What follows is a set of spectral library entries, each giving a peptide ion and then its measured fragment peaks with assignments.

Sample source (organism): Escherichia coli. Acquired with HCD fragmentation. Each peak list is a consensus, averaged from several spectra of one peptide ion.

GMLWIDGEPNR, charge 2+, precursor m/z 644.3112
1099.552: 9% "y9"
986.469: 52% "y8"
800.390: 100% "y7"
687.305: 93% "y6"
572.279: 80% "y5"
504.281: 45%
488.231: 18% "b4"
460.237: 9% "a4"
443.211: 6%
407.228: 7%
386.215: 45% "y3"
369.188: 19% "y3-NH3"
302.153: 37% "b3"
272.176: 40%
261.159: 10%
257.132: 11%
255.149: 6%
244.165: 10%
233.165: 24%
229.118: 13% "internal ID"
228.134: 6%
226.119: 7%
217.137: 21%
215.139: 11%
213.160: 6%
212.103: 6% "internal PN"
201.123: 16% "internal ID-CO"
200.140: 5%
199.180: 14%
197.128: 9%
189.069: 53% "b2"
187.087: 8%
185.165: 8%
185.128: 11%
183.149: 7%
183.113: 6%
175.119: 35% "y1"
173.128: 7%
173.092: 5%
171.113: 6%
170.060: 5%
169.134: 23%
169.097: 5%
161.074: 26% "a2"
159.092: 81% "Imm-W"
158.092: 6% "y1-NH3"
157.134: 10%
157.097: 6%
155.081: 6%
147.113: 17%
143.118: 6%
141.102: 19%
136.076: 40%
132.081: 6%
130.086: 8%
130.065: 6%
129.102: 25%
129.066: 6%
120.081: 49%
113.071: 25%
110.072: 14%
104.053: 10% "Imm-M"
102.055: 8% "Imm-E"
101.071: 9%
Estimated probability: 0.99

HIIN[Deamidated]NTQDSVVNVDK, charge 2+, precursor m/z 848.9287
1559.791: 7% "y14"
1550.741: 3% "b14"
1446.707: 54% "y13"
1435.719: 4% "b13"
1429.689: 5% "y13-NH3"
1428.697: 3% "y13-H2O"
1336.651: 7% "b12"
1333.623: 22% "y12"
1316.604: 3% "y12-NH3"
1222.606: 11% "b11"
1218.592: 12% "y11"
1123.537: 12% "b10"
1105.536: 9% "b10-H2O"
1104.556: 7% "y10"
1085.497: 6%
1024.470: 7% "b9"
1014.458: 6%
1006.461: 6% "b9-H2O"
1003.505: 4% "y9"
937.436: 8% "b8"
875.448: 7% "y8"
840.418: 11% "precursor-NH3^2"
839.915: 7%
831.417: 4%
822.410: 4% "b7"
817.366: 9%
760.421: 13% "y7"
673.390: 3% "y6"
593.306: 5% "b5"
574.320: 16% "y5"
553.268: 6% "b10-H2O^2"
512.739: 3% "b9^2"
503.733: 4% "b9-H2O^2"
479.262: 10% "b4"
475.251: 23% "y4"
458.225: 4% "y4-NH3"
364.234: 16% "b3"
361.208: 9% "y3"
353.182: 6%
346.224: 24% "b3-H2O"
329.145: 2% "internal NVD"
325.187: 4%
262.140: 21% "y2"
259.092: 4%
251.150: 77% "b2"
244.130: 3% "y2-H2O"
244.093: 2% "internal QD"
243.134: 3%
240.098: 4%
226.119: 6%
223.155: 100% "a2"
206.129: 2%
199.180: 3%
186.124: 3%
178.134: 9%
175.119: 8%
160.747: 2%
147.113: 15% "y1"
138.066: 5%
136.076: 2%
130.086: 7% "y1-NH3"
129.102: 13% "y1-H2O"
120.081: 3%
Estimated probability: 0.98

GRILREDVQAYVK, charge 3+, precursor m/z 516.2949
823.447: 4% "b7-NH3"
709.897: 7%
709.405: 4%
707.401: 8%
700.889: 23% "b12^2"
686.891: 18%
667.381: 4% "y11^2"
651.354: 100% "b11^2"
637.357: 52%
569.823: 84% "b10^2"
561.310: 4% "b10-NH3^2"
555.825: 32%
534.304: 36% "b9^2"
520.309: 4%
478.788: 7%
470.275: 10% "b8^2"
420.740: 34% "b7^2"
409.245: 4% "y3"
384.748: 3%
372.232: 4%
356.539: 3%
246.182: 13% "y2"
229.156: 5% "y2-NH3"
228.172: 3% "y2-H2O"
215.140: 5%
214.131: 3% "b2"
197.129: 5%
197.105: 5% "b2-NH3"
185.166: 7%
175.120: 16%
169.135: 6%
158.093: 3%
147.113: 52% "y1"
136.076: 63% "Imm-Y"
130.087: 44% "y1-NH3"
129.103: 58% "y1-H2O"
129.067: 3%
120.081: 10%
115.087: 4%
112.088: 3% "Imm-R-NH3"
110.072: 19%
Estimated probability: 0.99